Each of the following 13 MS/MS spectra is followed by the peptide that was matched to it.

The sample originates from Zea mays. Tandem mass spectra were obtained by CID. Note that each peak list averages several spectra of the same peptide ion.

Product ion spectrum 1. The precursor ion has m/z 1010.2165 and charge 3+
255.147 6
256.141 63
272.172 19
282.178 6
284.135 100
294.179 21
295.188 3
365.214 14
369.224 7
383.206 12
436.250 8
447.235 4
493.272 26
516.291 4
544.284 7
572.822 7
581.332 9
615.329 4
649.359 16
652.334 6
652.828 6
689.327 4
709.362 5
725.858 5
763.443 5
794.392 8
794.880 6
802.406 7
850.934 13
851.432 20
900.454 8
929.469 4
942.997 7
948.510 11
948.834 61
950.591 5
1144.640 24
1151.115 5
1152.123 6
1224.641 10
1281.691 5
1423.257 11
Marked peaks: y2 +FK = 294.179; y3 +A = 365.214; y4 +A = 436.250; y5 +G = 493.272; y7 +GV = 649.359; y9 +WL = 948.510; y11 +PV = 1144.640; y11(2+) = 572.822; y20(2+) = 1151.115; y21(2+) +F = 1224.641; y24(3+) +PWI = 948.834; b3 +AIP = 282.178; b5 +WI = 581.332; b15(2+) = 942.997; PVW internal = 383.206; WIF internal = 447.235; PWIF internal = 544.284
Possible sequences:
  AIPWIFSWTQTRFHLPVWLGVGAAFK, probability 90%
PTMs: none
Monoisotopic mass: 3027.6276 Da
Protein's organism: Zea mays

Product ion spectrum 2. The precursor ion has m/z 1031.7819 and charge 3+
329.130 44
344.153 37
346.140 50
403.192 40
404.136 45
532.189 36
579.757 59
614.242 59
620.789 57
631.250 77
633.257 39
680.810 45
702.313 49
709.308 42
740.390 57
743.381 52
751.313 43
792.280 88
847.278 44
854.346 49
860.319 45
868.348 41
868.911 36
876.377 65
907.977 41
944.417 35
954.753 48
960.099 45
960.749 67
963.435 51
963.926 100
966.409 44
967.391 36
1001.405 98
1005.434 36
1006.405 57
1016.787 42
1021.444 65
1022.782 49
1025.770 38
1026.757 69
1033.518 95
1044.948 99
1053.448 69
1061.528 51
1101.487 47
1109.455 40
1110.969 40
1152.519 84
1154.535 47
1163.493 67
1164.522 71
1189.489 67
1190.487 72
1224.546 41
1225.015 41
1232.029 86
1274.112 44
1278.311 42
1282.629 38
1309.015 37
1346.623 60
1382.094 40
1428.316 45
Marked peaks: y7 = 876.377; y10 +SSL = 1163.493; y17(2+) = 963.435; y18(2+) +Y = 1044.948; y19(2+) +L = 1101.487; y21(2+) +C[Carbamidomethyl]T = 1232.029; b5 = 532.189; b6 +V = 631.250; b9 +C[Carbamidomethyl]TL = 1005.434; b20(2+) = 1109.455; b21(2+) +C[Carbamidomethyl] = 1189.489; y15-NH3(2+) = 868.911; parent-H2O(3+) = 1025.770; y17(2+) isotope = 963.926
Possible sequences:
  DTGEEVC[Carbamidomethyl]TLYGDHEQPVSSLC[Carbamidomethyl]WSPNGR, probability 90%
PTMs: carbamidomethylation on C7 and carbamidomethylation on C21
Monoisotopic mass: 3092.3240 Da

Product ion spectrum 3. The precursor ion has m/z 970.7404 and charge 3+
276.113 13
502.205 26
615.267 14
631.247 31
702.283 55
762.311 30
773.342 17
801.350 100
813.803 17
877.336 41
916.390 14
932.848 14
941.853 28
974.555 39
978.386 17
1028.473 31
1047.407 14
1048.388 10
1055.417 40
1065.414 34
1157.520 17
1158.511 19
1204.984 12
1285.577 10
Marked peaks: y2 +QE = 276.113; y7 = 762.311; y8 +D = 877.336; y9 +T = 978.386; y10 +S = 1065.414; y18(2+) = 941.853; y20(2+) +NI = 1055.417; y23(2+) +EAV = 1204.984; b5 = 502.205; b6 +E = 631.247; b7 +A = 702.283; b8 +V = 801.350; b10 +NI = 1028.473; b11 +E = 1157.520; b13 +GA = 1285.577; y10-H2O = 1047.407; y10-NH3 = 1048.388; y18-H2O(2+) = 932.848; b11 isotope = 1158.511
Possible sequences:
  ADSEVEAVNIEGAC[Carbamidomethyl]VDDASTDGGEDKQE, probability 90%
PTMs: carbamidomethylation on C14
Monoisotopic mass: 2909.1992 Da

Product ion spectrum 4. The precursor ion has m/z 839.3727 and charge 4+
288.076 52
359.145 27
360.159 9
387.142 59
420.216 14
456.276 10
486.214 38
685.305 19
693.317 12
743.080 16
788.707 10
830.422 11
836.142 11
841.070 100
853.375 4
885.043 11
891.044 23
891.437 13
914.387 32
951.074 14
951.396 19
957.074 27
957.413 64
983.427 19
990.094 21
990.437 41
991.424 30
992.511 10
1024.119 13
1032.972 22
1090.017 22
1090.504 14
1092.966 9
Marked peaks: y7 = 891.437; y11(2+) = 693.317; y16(2+) = 991.424; y23(3+) = 914.387; y24(3+) +Q = 957.074; y25(3+) +V = 990.094; b3 +DGD = 288.076; b4 +V = 387.142; b5 +V = 486.214; b7 +QA = 685.305; a4 = 359.145; y24(3+) isotope = 957.413; y25(3+) isotope = 990.437
Possible sequences:
  DGDVVQADIMQSNSGHWEPMHESWGSIWR, probability 90%
PTMs: none
Monoisotopic mass: 3353.4618 Da

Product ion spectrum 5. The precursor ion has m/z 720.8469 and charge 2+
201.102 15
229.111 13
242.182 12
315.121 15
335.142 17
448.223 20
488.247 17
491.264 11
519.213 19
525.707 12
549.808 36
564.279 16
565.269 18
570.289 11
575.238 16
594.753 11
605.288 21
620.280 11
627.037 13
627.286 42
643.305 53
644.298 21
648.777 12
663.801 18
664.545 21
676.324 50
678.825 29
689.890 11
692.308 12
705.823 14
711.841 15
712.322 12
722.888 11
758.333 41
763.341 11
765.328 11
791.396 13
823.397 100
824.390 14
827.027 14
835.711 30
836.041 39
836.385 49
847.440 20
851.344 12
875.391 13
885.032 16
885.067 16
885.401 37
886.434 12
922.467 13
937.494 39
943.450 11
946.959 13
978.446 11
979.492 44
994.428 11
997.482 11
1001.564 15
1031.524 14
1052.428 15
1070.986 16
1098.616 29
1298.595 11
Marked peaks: y4 = 491.264; y5 +N = 605.288; y6 +A = 676.324; y7 +F = 823.397; y8 +V = 922.467; y9 +G = 979.492; y12 +GDF = 1298.595; b4 = 315.121; b6 +FG = 519.213; b8 +VF = 765.328; b9 +A = 836.385; parent-H2O(2+) = 711.841; parent-NH3(2+) = 712.322; y7 isotope = 824.390
Possible sequences:
  AAGDFGVFANTQSR, probability 99%
PTMs: none
Monoisotopic mass: 1439.6793 Da

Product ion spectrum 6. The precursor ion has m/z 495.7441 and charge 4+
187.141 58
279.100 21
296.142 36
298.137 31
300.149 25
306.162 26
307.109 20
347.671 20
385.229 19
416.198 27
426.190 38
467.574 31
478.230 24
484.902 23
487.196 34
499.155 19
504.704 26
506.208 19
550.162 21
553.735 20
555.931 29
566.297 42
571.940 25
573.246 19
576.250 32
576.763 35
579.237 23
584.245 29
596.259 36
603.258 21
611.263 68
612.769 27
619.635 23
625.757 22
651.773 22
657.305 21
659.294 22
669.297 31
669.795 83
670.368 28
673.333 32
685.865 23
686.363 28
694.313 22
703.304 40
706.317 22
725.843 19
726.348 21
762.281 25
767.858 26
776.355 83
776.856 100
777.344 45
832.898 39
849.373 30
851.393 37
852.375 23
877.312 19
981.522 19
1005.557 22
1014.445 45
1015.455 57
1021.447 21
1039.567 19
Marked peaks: y6 = 657.305; y8 +HG = 851.393; y8(2+) = 426.190; y9 +Y = 1014.445; y10(2+) +H = 576.250; y11(2+) +W = 669.297; y12(2+) +I = 725.843; y13(2+) +T = 776.355; y14(2+) +I = 832.898; y13-NH3(2+) = 767.858; b3-H2O = 298.137; WHY internal = 487.196; y12(2+) isotope = 726.348; y13(2+) isotope = 776.856; y9 isotope = 1015.455
Possible sequences:
  DTVITIWHYHGGC[Carbamidomethyl]HVGK, probability 99%
PTMs: carbamidomethylation on C13
Monoisotopic mass: 1978.9472 Da

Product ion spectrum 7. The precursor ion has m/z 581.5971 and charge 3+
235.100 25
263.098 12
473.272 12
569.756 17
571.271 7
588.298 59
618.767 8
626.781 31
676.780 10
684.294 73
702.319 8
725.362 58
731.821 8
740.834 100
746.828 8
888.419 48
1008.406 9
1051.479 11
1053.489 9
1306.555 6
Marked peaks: y4 = 473.272; y5 +N[Deamidated] = 588.298; y6 +H = 725.362; y7 +Y = 888.419; y8 +Y = 1051.479; y9(2+) +S = 569.756; y10(2+) +N = 626.781; y11(2+) +D = 684.294; y12(2+) +L = 740.834; b2 +DF = 263.098; y5-NH3 = 571.271; y12-H2O(2+) = 731.821; a2 = 235.100
Possible sequences:
  DFLDNSYYHN[Deamidated]NLAR, probability 95%
PTMs: deamidation on N10
Monoisotopic mass: 1741.7696 Da

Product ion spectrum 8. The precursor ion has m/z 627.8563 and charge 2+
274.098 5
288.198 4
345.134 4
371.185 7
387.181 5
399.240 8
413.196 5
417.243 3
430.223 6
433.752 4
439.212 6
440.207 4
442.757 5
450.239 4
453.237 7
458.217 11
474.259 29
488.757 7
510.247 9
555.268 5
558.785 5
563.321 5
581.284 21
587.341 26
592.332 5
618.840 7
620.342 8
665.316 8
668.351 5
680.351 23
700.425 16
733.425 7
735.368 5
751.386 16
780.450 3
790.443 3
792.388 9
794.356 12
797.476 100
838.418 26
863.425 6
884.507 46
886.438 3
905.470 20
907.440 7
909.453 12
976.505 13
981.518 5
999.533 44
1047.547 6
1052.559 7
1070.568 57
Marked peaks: y2 +IR = 288.198; y3 +E = 417.243; y4 +G = 474.259; y5 +I = 587.341; y6 +I = 700.425; y7 +P = 797.476; y7(2+) = 399.240; y8 +S = 884.507; y8(2+) = 442.757; y9 +D = 999.533; y10 +A = 1070.568; y11(2+) +L = 592.332; b4 = 371.185; b5 +S = 458.217; b6 +P = 555.268; b7 +I = 668.351; y7-NH3 = 780.450; y8-H2O(2+) = 433.752; y9-H2O = 981.518; y10-H2O = 1052.559; b5-H2O = 440.207; a5 = 430.223; parent-H2O(2+) = 618.840; ADS internal = 274.098; LADS internal = 387.181; DSPI internal = 413.196
Possible sequences:
  ALADSPIIGEIR, probability 99%
PTMs: none
Monoisotopic mass: 1253.6980 Da

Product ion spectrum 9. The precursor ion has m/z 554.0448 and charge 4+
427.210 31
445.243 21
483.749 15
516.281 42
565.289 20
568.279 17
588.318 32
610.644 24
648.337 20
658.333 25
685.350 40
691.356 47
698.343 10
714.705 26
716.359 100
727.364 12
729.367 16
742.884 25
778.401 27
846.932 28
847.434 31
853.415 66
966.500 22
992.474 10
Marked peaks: y4 = 445.243; y5 +A = 516.281; y7 +EA = 716.359; y8 +H = 853.415; y8(2+) = 427.210; y9 +L = 966.500; y9(2+) = 483.749; y13(2+) = 742.884; y14(2+) +A = 778.401; y15(2+) +H = 846.932; y16(3+) +H = 610.644; y17(3+) +L = 648.337; y19(3+) +AQ = 714.705; b6 = 658.333; b7 +A = 729.367; y7-H2O = 698.343; y15(2+) isotope = 847.434
Possible sequences:
  AAQLHHALYELLHEAAAAQR, probability 99%
PTMs: none
Monoisotopic mass: 2212.1501 Da
Protein's organism: Zea mays

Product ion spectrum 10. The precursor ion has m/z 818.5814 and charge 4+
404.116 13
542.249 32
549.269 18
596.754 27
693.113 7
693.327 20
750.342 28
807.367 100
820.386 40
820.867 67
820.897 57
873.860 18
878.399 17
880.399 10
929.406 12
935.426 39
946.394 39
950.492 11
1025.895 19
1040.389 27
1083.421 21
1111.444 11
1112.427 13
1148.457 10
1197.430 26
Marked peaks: y4 = 549.269; y6 +GS = 693.327; y7 +G = 750.342; y8 +G = 807.367; y9 +A = 878.399; y10 +G = 935.426; y12(2+) +PC[Carbamidomethyl] = 596.754; y17(2+) = 873.860; y20(2+) +C[Carbamidomethyl]GS = 1025.895; y23(2+) +GGG = 1111.444; b6 = 542.249; b22(2+) = 1040.389; b25(2+) +PC[Carbamidomethyl]G = 1197.430; GDAC[Carbamidomethyl] internal = 404.116
Possible sequences:
  AQVGDAC[Carbamidomethyl]SSSSGGGC[Carbamidomethyl]GSGLHC[Carbamidomethyl]SPC[Carbamidomethyl]GAGGGSIC[Carbamidomethyl]TR, probability 90%
PTMs: carbamidomethylation on C7, carbamidomethylation on C15, carbamidomethylation on C21, carbamidomethylation on C24 and carbamidomethylation on C32
Monoisotopic mass: 3270.2965 Da

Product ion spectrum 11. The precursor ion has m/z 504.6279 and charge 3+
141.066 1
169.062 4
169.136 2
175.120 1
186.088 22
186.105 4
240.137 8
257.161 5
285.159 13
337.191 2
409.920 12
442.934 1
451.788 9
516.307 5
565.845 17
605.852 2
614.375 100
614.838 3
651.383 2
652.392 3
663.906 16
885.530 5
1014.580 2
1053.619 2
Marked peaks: y1 +R = 175.120; y7(2+) = 451.788; y8(2+) +E = 516.307; y9(2+) +V = 565.845; y10(2+) +P = 614.375; y10(3+) = 409.920; y11(2+) +V = 663.906; y11(3+) = 442.934; b2 +AN = 186.088; b3 +V = 285.159; y7-NH3 = 885.530; y8-NH3 = 1014.580; y10-NH3(2+) = 605.852; b2-NH3 = 169.062; a3 = 257.161
Possible sequences:
  ANVPVEPLRVVYR, probability 99%
PTMs: none
Monoisotopic mass: 1510.8620 Da

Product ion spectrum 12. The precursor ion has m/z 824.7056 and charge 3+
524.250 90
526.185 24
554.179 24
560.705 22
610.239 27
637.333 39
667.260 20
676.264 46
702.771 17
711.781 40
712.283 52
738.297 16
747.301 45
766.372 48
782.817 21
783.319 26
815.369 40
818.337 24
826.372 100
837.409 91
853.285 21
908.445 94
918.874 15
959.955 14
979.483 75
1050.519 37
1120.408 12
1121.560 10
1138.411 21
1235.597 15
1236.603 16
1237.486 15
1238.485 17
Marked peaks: y4 = 524.250; y5 +L = 637.333; y6 +E = 766.372; y7 +A = 837.409; y8 +A = 908.445; y9 +A = 979.483; y10 +A = 1050.519; y11 +A = 1121.560; y13 +GG = 1235.597; y20(2+) = 959.955; b5 = 554.179; b8 +PDS = 853.285; b11 +PTS = 1138.411; b12 +V = 1237.486; b14(2+) +GG = 676.264; b15(2+) +A = 711.781; b16(2+) +A = 747.301; b17(2+) +A = 782.817; b18(2+) +A = 818.337; b11-H2O = 1120.408; b11-H2O(2+) = 560.705; b12-H2O(2+) = 610.239; b14-H2O(2+) = 667.260; b15-H2O(2+) = 702.771; b16-H2O(2+) = 738.297; a5 = 526.185; b15(2+) isotope = 712.283; b17(2+) isotope = 783.319; y13 isotope = 1236.603; b12 isotope = 1238.485
Possible sequences:
  DDADHPDSPTSVGGAAAAAELPHDR, probability 99%
PTMs: none
Monoisotopic mass: 2471.0949 Da

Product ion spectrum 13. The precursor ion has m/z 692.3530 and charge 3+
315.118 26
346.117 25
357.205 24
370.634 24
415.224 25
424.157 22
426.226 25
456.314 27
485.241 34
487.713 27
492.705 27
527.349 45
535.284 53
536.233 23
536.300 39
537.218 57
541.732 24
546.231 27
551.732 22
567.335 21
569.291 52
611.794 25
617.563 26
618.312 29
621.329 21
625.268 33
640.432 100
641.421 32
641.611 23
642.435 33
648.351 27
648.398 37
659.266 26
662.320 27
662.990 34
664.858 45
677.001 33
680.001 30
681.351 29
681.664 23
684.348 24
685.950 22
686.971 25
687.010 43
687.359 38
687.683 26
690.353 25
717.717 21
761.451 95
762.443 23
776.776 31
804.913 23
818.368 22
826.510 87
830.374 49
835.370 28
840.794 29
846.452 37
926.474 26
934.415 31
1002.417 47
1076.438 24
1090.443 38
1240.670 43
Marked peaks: y4 = 456.314; y5 +A = 527.349; y6 +I = 640.432; y7 +W = 826.510; b8 = 835.370
Possible sequences:
  AFESEASIDGNQWIAPVLK, probability 90%
PTMs: none
Monoisotopic mass: 2074.0371 Da